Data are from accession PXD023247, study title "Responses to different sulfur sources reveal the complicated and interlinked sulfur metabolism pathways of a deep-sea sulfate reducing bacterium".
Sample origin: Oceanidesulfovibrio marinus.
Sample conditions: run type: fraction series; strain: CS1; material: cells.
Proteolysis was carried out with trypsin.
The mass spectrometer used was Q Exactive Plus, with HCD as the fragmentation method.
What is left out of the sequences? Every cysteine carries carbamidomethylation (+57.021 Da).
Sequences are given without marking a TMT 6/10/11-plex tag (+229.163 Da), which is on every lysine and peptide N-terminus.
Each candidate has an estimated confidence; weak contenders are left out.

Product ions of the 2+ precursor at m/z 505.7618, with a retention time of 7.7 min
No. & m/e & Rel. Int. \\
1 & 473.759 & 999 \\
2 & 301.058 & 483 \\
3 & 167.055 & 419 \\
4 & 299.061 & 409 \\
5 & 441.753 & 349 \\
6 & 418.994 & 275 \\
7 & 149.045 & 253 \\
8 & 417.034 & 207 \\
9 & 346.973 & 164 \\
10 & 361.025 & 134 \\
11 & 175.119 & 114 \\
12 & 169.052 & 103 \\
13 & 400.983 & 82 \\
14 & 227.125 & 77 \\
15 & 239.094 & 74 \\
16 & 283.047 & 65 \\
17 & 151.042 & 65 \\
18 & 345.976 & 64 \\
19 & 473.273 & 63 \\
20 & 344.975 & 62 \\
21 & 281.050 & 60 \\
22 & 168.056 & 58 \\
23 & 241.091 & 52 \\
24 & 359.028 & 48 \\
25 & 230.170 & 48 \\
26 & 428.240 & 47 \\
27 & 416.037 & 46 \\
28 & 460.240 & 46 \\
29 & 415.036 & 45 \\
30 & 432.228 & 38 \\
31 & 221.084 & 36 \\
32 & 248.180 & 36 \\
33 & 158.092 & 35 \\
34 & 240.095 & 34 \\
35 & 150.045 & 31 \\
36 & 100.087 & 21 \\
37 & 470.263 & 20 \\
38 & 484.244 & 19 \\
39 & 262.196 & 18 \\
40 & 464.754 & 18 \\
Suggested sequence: SDVTGM[Oxidation]R (confidence 0.90)
PTMs: oxidation on M6
Theoretical neutral mass: 1009.5065 Da
Precursor mass error: +2.5 ppm
Matched intensity: 24%
Bond coverage: 2 of 6
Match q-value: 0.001
Source protein: AAA family ATPase (DQK91_01660, A0A6P1ZLI4)
Position in protein: 190-196
Observed mass: 1009.509 Da
Order not shown by the fragments: S1-D2, V3-M6
Identified fragments:
| m/z | ion |
|---|---|
| 473.759 | p-CH4SO^2 |
| 175.119 | y(1) |
| 230.170 | intact tag |
| 432.228 | b(2) |
| 158.092 | y(1)-NH3 |